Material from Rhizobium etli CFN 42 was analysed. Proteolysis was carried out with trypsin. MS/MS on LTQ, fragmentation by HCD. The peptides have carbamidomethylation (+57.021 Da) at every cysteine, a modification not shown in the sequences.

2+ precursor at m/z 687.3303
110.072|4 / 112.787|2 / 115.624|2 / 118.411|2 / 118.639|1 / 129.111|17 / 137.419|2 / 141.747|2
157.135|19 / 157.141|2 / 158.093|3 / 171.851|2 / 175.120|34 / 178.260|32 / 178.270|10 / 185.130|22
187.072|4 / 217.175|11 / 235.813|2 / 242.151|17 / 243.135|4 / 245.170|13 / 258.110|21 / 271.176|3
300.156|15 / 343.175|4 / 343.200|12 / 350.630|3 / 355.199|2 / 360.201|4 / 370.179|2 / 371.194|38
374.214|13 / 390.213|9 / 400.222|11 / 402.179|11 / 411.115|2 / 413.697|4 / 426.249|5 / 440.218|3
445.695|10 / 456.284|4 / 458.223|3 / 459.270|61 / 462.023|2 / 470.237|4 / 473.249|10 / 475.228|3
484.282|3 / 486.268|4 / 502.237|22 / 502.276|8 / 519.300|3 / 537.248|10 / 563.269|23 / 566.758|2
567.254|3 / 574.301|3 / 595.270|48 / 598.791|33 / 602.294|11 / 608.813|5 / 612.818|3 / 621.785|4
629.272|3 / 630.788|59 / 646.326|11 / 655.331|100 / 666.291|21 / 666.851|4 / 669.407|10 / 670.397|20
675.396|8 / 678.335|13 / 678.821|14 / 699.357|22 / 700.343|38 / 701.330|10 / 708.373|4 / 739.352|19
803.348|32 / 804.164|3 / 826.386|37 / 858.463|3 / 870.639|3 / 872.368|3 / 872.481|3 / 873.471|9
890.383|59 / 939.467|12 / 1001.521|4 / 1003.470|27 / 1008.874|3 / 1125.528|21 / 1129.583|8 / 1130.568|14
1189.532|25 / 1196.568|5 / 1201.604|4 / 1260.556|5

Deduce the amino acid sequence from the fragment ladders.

For the precursor at m/z 687.3303 in charge state 2+, the neutral mass is 1372.646 Da.

For the y series, read from the C-terminus and start from water plus a proton (19.018):
y1 175.120: +156.102 = R
y3 390.213: +215.093 = a gap that fits N + T, or Q + S (order open)
y4 537.248: +147.035 = M(+15.99)
y5 666.291: +129.043 = E
y6 803.348: +137.057 = H
y7 890.383: +87.035 = S
y8 1003.470: +113.087 = L/I
y? 1189.532: +186.062 = a gap that fits W, or A + D, or E + G (order open)
MH+ - last y ion: 184.12 = a gap that fits A + L/I (order open)

b ladder, read from the N-terminal end, beginning with a proton (1.007):
b2 185.130: +184.123 = a gap that fits A + L/I (order open)
b3 242.151: +57.021 = G
b4 371.194: +129.043 = E
b5 484.282: +113.088 = L/I
b7 708.373: +224.091 = a gap that fits H + S (order open)

The steps fix {184.123}GELSHEM(ox){215.093}R, where a mass stands for residues that they leave open. I and L are not distinguished.

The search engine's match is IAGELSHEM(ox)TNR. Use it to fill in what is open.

- IA: calculated 184.121, observed 184.123
- TN: calculated 215.091, observed 215.093
Total: 1372.641 Da calculated, 1372.646 Da from the precursor.

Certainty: 0.99
Explained peaks: [(175.120, "y1"), (390.213, "y3"), (537.248, "y4"), (666.291, "y5"), (803.348, "y6"), (402.179, "y6++"), (890.383, "y7"), (445.695, "y7++"), (1003.470, "y8"), (502.237, "y8++"), (566.758, "y9++"), (1189.532, "y10"), (595.270, "y10++"), (630.788, "y11++"), (185.130, "b2"), (242.151, "b3"), (371.194, "b4"), (484.282, "b5"), (708.373, "b7"), (158.093, "y1-NH3"), (473.249, "y4-CH4SO"), (602.294, "y5-CH4SO"), (739.352, "y6-CH4SO"), (370.179, "y6-CH4SO++"), (826.386, "y7-CH4SO"), (872.368, "y7-H2O"), (413.697, "y7-CH4SO++"), (939.467, "y8-CH4SO"), (470.237, "y8-CH4SO++"), (1125.528, "y10-CH4SO"), (563.269, "y10-CH4SO++"), (1196.568, "y11-CH4SO"), (598.791, "y11-CH4SO++"), (621.785, "y11-H2O++"), (157.135, "a2"), (343.200, "a4"), (456.284, "a5"), (655.331, "precursor-CH4SO++"), (678.821, "precursor-NH3++"), (187.072, "internal GE"), (243.135, "internal EL"), (258.110, "internal AGE"), (300.156, "internal GEL"), (110.072, "H immonium"), (567.254, "y9++ iso1")]